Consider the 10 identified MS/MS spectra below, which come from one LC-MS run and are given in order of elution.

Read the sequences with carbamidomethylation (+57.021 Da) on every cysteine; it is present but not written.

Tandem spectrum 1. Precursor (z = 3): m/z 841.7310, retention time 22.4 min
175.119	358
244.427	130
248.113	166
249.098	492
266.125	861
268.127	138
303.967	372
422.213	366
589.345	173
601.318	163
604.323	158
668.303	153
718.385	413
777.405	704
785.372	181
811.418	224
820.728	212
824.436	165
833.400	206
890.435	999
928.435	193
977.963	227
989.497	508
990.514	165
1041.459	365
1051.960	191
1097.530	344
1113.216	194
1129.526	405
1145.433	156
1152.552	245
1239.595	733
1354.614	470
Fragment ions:
175.119 → y1
589.345 → y5
718.385 → y6
833.400 → y7
890.435 → y8
989.497 → y9
1152.552 → y10
1239.595 → y11
1354.614 → y12
928.435 → y17++
977.963 → y18++
1129.526 → y21++
266.125 → b2
422.213 → b4
1041.459 → b10
1097.530 → y21-CH4SO++
248.113 → b2-H2O
249.098 → b2-NH3
604.323 → b6-CH4SO
Putative peptide: HQGVM[Oxidation]VGMGQKDSYVGDEAQSKR
Estimated confidence: 98%
Also possible: none close
Molecular formula: C103H167N33O37S2 | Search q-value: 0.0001

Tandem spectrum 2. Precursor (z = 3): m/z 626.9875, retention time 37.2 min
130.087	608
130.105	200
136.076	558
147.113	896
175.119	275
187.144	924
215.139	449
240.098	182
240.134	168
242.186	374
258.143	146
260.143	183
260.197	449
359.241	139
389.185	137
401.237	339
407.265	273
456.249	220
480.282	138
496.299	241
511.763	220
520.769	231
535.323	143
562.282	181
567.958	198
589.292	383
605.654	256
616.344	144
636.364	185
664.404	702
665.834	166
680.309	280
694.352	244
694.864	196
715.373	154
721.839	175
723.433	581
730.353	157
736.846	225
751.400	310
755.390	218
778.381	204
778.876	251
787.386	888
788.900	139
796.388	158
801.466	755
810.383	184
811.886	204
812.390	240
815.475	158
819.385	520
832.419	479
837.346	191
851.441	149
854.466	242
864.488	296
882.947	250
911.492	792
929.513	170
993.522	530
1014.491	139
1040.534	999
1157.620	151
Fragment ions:
147.113 → y1
260.197 → y2
407.265 → y3
664.404 → y6
801.466 → y7
401.237 → y7++
929.513 → y8
1157.620 → y10
819.385 → y14++
589.292 → y15+++
242.186 → b2
837.346 → b7
680.309 → b12++
736.846 → b13++
810.383 → b14++
130.087 → y1-NH3
787.386 → y14-CH4SO++
1014.491 → b9-CH4SO
605.654 → p-CH4SO+++
240.134 → int(GSL-H2O)
258.143 → int(GSL)
Putative peptide: LKGEM[Oxidation]M[Oxidation]DLQHGSLFLK
Estimated confidence: 99%
Also possible: none close
Molecular formula: C82H135N21O25S2 | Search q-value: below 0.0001
Probable second peptide in the scan: TLEGMGAVHALR/2 at m/z 627.83, with y1 175.119, b2 215.139, y3 359.241, y4 496.299, y8 854.466, y9 911.492, y10 1040.534

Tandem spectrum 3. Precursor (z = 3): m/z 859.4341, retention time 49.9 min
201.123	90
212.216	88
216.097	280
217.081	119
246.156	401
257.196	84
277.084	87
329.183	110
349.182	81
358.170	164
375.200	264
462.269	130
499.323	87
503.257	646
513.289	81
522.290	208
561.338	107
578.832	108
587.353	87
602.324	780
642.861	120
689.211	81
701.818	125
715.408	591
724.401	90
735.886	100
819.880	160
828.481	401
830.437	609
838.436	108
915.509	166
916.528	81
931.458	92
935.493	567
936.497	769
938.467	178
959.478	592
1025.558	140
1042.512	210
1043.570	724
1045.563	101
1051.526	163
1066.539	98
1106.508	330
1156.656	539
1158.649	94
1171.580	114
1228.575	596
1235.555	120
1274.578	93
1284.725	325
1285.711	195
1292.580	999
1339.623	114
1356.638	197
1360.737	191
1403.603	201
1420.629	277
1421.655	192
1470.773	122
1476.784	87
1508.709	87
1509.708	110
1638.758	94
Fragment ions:
246.156 → y2
375.200 → y3
503.257 → y4
602.324 → y5
830.437 → y7
959.478 → y8
1106.508 → y9
1235.555 → y10
1292.580 → y11
1420.629 → y12
257.196 → b2
499.323 → b4
828.481 → b7
915.509 → b8
1043.570 → b9
522.290 → b9++
1156.656 → b10
578.832 → b10++
1284.725 → b11
642.861 → b11++
1470.773 → b13
735.886 → b13++
358.170 → y3-NH3
1042.512 → y9-CH4SO
1228.575 → y11-CH4SO
1274.578 → y11-H2O
1356.638 → y12-CH4SO
1403.603 → y12-NH3
701.818 → y12-H2O++
1025.558 → b9-H2O
513.289 → b9-H2O++
201.123 → int(IS)
216.097 → int(SQ)
277.084 → int(EM[Oxidation])
329.183 → int(ISQ)
Putative peptide: KKLETDISQIQGEM[Oxidation]EDIVQEAR
Estimated confidence: 99%
Also possible: none close
Molecular formula: C107H182N30O41S | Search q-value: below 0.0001
Probable second peptide in the scan: TDLNHENLKGGDDLDPNYVLSSR/3 at m/z 858.08, with b2 217.081, y3 349.182, y4 462.269, y5 561.338, y6 724.401, y7 838.436, y8 935.493

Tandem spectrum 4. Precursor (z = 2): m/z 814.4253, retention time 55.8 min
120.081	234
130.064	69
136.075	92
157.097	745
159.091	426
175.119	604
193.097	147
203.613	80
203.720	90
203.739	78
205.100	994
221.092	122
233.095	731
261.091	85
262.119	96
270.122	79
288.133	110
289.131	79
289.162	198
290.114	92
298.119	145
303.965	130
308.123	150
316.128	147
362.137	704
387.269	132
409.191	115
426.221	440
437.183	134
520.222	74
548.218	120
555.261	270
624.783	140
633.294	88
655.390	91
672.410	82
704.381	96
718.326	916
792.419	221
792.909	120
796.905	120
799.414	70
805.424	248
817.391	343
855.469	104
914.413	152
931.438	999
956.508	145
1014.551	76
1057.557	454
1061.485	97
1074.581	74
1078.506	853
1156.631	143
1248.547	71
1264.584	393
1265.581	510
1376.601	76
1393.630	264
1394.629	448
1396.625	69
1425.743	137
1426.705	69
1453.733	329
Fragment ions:
175.119 → y1
387.269 → y3
672.410 → y5
1074.581 → y9
704.381 → y12++
221.092 → b2
308.123 → b3
1453.733 → b13
655.390 → y5-NH3
855.469 → y7-NH3
956.508 → y8-NH3
1057.557 → y9-NH3
1156.631 → y10-NH3
290.114 → b3-H2O
437.183 → b4-H2O
193.097 → a2
805.424 → p-H2O++
120.081 → immonium F
136.075 → immonium Y
Putative peptide: GYSFVTTAEREIVR
Estimated confidence: 90%
Also possible: none close
Molecular formula: C72H114N20O23 | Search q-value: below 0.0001
Probable second peptide in the scan: TMEWFNVYEHNR/2 at m/z 813.36, with b2 233.095, y2 289.162, b3 362.137, y3 426.221, b4 548.218, y4 555.261, y5 718.326, y6 817.391, y7 931.438, y8 1078.506, y9 1264.584, y10 1393.630

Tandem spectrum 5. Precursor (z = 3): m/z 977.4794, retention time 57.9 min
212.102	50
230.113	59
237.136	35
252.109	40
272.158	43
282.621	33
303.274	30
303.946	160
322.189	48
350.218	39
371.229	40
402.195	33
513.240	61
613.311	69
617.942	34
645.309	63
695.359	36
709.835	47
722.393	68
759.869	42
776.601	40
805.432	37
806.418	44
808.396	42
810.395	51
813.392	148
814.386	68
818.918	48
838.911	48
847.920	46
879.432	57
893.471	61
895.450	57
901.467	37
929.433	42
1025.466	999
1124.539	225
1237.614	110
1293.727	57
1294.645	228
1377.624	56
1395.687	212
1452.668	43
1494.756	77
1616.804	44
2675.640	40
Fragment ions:
322.189 → y2
613.311 → y4
813.392 → y6
1025.466 → y8
513.240 → y8++
1124.539 → y9
1237.614 → y10
1294.645 → y11
1395.687 → y12
1494.756 → y13
252.109 → b2
722.393 → b6
818.918 → b14++
805.432 → b7-H2O
806.418 → b7-NH3
709.835 → b12-H2O++
759.869 → b13-NH3++
810.395 → b14-NH3++
838.911 → b15-NH3++
895.450 → b16-NH3++
212.102 → int(TQ-H2O)
230.113 → int(TQ)
272.158 → int(TGL)
371.229 → int(VTGL)
Putative peptide: HNKTQITTTM[Oxidation]YTVTGLVPDAEYQFR
Estimated confidence: 90%
Also possible: none close
Molecular formula: C129H200N34O42S | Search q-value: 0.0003

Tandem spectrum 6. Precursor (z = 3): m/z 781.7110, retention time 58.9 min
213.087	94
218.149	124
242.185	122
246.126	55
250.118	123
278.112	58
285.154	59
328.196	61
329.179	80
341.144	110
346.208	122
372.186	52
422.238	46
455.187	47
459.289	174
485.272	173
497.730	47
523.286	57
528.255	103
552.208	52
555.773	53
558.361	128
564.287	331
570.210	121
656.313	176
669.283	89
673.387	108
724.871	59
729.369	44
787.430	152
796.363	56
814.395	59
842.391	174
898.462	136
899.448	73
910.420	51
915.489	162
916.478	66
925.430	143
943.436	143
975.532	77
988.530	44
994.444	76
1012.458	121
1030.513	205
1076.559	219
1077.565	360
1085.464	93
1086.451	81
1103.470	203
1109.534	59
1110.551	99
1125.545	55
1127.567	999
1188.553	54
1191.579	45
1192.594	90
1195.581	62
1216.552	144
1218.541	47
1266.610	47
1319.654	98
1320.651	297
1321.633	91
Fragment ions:
218.149 → y2
346.208 → y3
459.289 → y4
558.361 → y5
673.387 → y6
787.430 → y7
915.489 → y8
1030.513 → y9
1127.567 → y10
564.287 → y10++
278.112 → b2
528.255 → b4
656.313 → b5
842.391 → b6
943.436 → b7
1103.470 → b8
1216.552 → b9
328.196 → y3-H2O
329.179 → y3-NH3
898.462 → y8-NH3
555.773 → y10-NH3++
925.430 → b7-H2O
1085.464 → b8-H2O
1086.451 → b8-NH3
250.118 → a2
814.395 → a6
1188.553 → a9
213.087 → int(PD)
341.144 → int(PDQ)
455.187 → int(PDQN)
570.210 → int(PDQND)
669.283 → int(PDQNDV)
Putative peptide: NYLHQWTCLPDQNDVIQAK
Estimated confidence: 99%
Also possible: none close
Molecular formula: C103H155N29O32S | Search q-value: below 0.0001
Probable second peptide in the scan: LKGADPEDVITGAFK/2 at m/z 780.91, with b2 242.185, y4 422.238, b5 485.272, y5 523.286, y10 1076.559, y11 1191.579

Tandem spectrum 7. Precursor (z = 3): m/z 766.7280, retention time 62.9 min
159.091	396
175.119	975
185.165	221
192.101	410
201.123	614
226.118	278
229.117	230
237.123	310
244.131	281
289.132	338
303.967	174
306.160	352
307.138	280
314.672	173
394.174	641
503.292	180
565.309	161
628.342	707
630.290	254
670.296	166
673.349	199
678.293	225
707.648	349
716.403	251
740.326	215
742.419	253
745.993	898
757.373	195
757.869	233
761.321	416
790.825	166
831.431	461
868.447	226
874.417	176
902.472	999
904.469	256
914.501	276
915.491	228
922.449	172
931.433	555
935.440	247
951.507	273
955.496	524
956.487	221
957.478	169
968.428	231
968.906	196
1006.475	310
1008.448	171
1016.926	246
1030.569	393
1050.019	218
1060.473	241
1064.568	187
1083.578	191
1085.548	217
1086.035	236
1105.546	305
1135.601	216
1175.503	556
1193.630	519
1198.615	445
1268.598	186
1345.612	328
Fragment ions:
175.119 → y1
716.403 → y5
831.431 → y6
902.472 → y7
1030.569 → y8
1193.630 → y9
1050.019 → y17++
1085.548 → y18++
935.440 → b8
1006.475 → b9
1105.546 → b10
1268.598 → b11
159.091 → immonium W
Putative peptide: KAYELQSDAVYKADLEWLR
Estimated confidence: 98%
Also possible: none close
Molecular formula: C105H160N26O32 | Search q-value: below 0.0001
Probable second peptide in the scan: VSGLDEGLMYEYR/2 at m/z 766.36, with y5 761.321, y7 931.433, y8 1060.473, y9 1175.503

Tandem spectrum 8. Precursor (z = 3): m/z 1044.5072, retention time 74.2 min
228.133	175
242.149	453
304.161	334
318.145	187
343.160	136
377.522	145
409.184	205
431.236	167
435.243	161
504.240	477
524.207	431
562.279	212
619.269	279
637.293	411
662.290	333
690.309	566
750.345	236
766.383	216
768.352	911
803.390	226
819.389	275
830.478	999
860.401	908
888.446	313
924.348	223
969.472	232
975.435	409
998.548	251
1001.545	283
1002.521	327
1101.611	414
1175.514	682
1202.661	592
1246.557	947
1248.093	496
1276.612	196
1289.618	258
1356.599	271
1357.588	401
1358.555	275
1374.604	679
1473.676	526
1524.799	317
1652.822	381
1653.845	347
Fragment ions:
304.161 → y2
504.240 → y4
619.269 → y5
690.309 → y6
803.390 → y7
860.401 → y8
975.435 → y9
1175.514 → y11
1246.557 → y12
1374.604 → y13
1473.676 → y14
318.145 → b3
431.236 → b4
562.279 → b5
819.389 → b7
1289.618 → b11
1356.599 → y13-H2O
1357.588 → y13-NH3
969.472 → y18-H2O++
1276.612 → y23-H2O++
1248.093 → b23-H2O++
228.133 → int(QV)
242.149 → int(LQ)
343.160 → int(NDL)
Putative peptide: M[Oxidation]VALMQEKNDLQLQVQAEADGLADAEER
Estimated confidence: 98%
Also possible: none close
Molecular formula: C129H215N37O49S2 | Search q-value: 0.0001

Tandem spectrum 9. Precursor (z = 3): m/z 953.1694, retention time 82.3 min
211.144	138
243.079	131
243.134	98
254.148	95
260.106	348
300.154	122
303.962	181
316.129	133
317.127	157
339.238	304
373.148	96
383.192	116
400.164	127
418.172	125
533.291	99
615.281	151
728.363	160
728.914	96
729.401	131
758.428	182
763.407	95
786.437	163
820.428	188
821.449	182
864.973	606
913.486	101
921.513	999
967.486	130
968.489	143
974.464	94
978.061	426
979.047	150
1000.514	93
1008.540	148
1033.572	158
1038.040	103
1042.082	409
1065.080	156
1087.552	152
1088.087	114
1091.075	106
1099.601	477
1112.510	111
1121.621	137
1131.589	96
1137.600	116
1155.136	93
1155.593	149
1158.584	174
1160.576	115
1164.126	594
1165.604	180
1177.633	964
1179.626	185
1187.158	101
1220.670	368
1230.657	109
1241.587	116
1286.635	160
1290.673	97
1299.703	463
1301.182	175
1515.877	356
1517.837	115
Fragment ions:
864.973 → y16++
921.513 → y17++
978.061 → y18++
1042.082 → y19++
1099.601 → y20++
1164.126 → y21++
1220.670 → y22++
1299.703 → y24++
260.106 → b2
317.127 → b3
418.172 → b4
1033.572 → y19-NH3++
1091.075 → y20-NH3++
1155.136 → y21-H2O++
1155.593 → y21-NH3++
1290.673 → y24-H2O++
243.079 → b2-NH3
400.164 → b4-H2O
1112.510 → b10-NH3
211.144 → int(PL)
243.134 → int(LE)
Putative peptide: MQGTLEDQIIQANPLLEAFGNAKTVR
Estimated confidence: 90%
Also possible: none close
Molecular formula: C124H205N35O40S | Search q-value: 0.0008

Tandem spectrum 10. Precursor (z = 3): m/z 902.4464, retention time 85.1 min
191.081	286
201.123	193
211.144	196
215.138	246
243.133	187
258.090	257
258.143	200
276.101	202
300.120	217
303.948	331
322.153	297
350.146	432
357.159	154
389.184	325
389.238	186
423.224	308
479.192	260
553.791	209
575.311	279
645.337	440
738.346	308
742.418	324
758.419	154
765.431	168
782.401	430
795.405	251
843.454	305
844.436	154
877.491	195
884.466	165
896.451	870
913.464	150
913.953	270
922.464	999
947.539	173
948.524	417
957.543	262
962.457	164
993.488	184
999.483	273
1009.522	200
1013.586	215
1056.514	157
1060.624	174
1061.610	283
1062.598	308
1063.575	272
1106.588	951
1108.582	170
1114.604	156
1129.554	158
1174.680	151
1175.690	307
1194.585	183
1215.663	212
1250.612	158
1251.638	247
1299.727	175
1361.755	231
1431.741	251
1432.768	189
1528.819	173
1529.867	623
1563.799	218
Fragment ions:
389.238 → y3
575.311 → y4
795.405 → y6
896.451 → y7
1009.522 → y8
1106.588 → y9
553.791 → y9++
922.464 → y17++
276.101 → b3
389.184 → b4
1056.514 → b10
258.143 → y2-H2O
645.337 → y12-H2O++
913.464 → y17-H2O++
913.953 → y17-NH3++
258.090 → b3-H2O
423.224 → int(PPLD)
Putative peptide: GSMLVSWTPPLDNGGSPITGYWLEK
Estimated confidence: 90%
Also possible: none close
Molecular formula: C124H185N29O37S | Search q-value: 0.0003

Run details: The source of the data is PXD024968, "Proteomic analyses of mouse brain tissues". The origin of the sample is Mus musculus. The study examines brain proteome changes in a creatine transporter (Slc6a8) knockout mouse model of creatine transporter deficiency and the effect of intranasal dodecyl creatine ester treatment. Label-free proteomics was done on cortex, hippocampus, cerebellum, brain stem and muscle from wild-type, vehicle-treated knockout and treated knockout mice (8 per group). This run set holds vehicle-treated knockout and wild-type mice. The sample was digested using trypsin. For these measurements the instrument was Q Exactive HF and fragmentation was done by HCD.